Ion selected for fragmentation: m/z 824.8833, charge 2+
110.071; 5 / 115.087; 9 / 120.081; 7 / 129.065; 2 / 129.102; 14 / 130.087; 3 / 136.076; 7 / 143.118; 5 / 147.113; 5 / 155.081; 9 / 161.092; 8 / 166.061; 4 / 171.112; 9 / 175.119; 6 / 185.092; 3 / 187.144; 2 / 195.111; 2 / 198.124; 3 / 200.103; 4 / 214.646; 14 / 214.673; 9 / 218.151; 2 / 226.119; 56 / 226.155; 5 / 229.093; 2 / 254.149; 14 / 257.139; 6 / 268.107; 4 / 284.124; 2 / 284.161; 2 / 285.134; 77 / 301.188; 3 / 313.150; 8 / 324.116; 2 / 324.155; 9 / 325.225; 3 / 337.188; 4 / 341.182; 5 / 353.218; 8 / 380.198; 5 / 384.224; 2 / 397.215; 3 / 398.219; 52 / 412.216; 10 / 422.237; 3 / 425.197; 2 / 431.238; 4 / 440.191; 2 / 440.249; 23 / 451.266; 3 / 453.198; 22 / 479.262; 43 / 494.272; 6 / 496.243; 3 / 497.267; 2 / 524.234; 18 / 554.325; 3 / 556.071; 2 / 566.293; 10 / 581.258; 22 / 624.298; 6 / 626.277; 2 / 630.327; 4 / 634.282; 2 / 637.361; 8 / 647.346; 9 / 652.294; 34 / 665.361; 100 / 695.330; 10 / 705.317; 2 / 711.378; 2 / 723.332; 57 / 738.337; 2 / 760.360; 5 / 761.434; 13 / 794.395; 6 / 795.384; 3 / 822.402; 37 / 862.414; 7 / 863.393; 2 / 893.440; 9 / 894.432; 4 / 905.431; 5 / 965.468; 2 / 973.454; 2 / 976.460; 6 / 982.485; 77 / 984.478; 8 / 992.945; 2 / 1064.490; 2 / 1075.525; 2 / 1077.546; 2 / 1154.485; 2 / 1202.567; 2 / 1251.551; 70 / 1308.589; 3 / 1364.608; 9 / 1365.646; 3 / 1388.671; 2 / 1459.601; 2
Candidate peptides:
* FHLPGETEEDFATR	90%
Elemental formula: C73H105N19O25
Calculated mass: 1647.7529 Da
Precursor error: -0.5 ppm
Matched intensity: 21%
Stretches of unproven order: F1-H2, G5-E8, E9-D10, F11-T13
Marked peaks: 285.134 b2, 1251.551 y11, 398.219 b3, 120.081 immonium F, 257.139 a2, 494.272 y4, 175.119 y1, 110.071 immonium H, 284.124 internal PGE, 626.277 y11(2+), 1154.485 y10, 738.337 y6

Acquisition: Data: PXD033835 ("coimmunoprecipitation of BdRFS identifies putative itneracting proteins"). The sample derives from Brachypodium distachyon. Recorded for this sample: material: leaf; health: healthy; extract: co-immunoprecipitation eluate, in-gel trypsin digest. Proteins were subjected to digestion with trypsin. Note that the instrument was Q Exactive HF. Processing: isotope clusters collapsed and converted to charge 1; other peaks left as measured.